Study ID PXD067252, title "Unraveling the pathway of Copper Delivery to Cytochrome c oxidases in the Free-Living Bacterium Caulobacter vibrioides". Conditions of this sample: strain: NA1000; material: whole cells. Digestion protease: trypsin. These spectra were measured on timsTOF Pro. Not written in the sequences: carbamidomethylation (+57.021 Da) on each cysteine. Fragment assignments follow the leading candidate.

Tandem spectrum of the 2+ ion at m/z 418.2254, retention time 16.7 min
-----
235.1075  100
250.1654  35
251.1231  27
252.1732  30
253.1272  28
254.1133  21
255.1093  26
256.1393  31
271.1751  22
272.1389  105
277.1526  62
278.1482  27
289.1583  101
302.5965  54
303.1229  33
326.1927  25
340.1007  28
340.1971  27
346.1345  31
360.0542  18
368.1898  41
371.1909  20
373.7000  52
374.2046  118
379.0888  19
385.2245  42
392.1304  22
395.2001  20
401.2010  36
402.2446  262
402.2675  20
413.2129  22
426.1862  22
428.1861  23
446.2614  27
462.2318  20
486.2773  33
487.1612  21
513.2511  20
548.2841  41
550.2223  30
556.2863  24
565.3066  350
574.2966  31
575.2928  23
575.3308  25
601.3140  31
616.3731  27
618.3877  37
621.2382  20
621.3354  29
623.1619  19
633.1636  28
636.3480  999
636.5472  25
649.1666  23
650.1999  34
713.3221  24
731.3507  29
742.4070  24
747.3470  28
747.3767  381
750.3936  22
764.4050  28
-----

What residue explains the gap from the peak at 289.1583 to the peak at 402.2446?
The residue mass of leucine or isoleucine (L/I) is 113.0841, which matches the gap of 113.0863.

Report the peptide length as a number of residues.
7 residues in total.

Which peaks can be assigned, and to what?
289.1583: y2 +NR
402.2446: y3 +L
565.3066: y4 +Y
636.3480: y5 +A
764.4050: y6 +Q
272.1389: y2-NH3
385.2245: y3-NH3
548.2841: y4-NH3
747.3767: y6-NH3
253.1272: b3-H2O
254.1133: b3-NH3
235.1075: int AY
277.1526: int YL
462.2318: int AYLN

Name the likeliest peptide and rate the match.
{"AQAYLNR": "99%"}

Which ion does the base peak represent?
That peak, m/z 636.3480, is y5: the last 5 residues (AYLNR), charge 1+.